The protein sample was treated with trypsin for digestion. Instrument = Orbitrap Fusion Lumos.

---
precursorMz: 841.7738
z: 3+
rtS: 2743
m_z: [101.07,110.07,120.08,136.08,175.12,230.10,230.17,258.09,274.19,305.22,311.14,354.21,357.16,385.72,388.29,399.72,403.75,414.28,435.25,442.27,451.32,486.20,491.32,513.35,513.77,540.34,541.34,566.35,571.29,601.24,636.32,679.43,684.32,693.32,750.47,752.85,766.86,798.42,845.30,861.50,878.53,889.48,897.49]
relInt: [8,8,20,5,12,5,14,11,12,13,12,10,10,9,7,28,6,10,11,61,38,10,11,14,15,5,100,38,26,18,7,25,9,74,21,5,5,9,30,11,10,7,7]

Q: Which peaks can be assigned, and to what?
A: 451.32 y1+, 566.35 y2+, 679.43 y3+, 750.47 y4+, 878.53 y5+, 442.27 b1+, 541.34 b2+, 798.42 b4+, 399.72 b4++, 897.49 b5+, 513.77 b6++, 571.29 b7++, 693.32 b9++, 766.86 b10++, 861.50 y5-NH3+, 684.32 b9-H2O++, 414.28 a1+, 513.35 a2+, 230.10 internal PC(+57.02)-CO, 258.09 internal PC(+57.02), 357.16 internal VPC(+57.02), 486.20 internal PC(+57.02)VE, 601.24 internal PC(+57.02)VED, 101.07 immonium Q, 110.07 immonium H, 120.08 immonium F, 305.22 intact tag

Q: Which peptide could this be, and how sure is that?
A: (+304.21)-HVPC(+57.02)VEDEDFIQALDK(+304.21), secure, 99%

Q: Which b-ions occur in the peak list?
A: b1, b2, b4, b5, b6, b7, b9 and b10.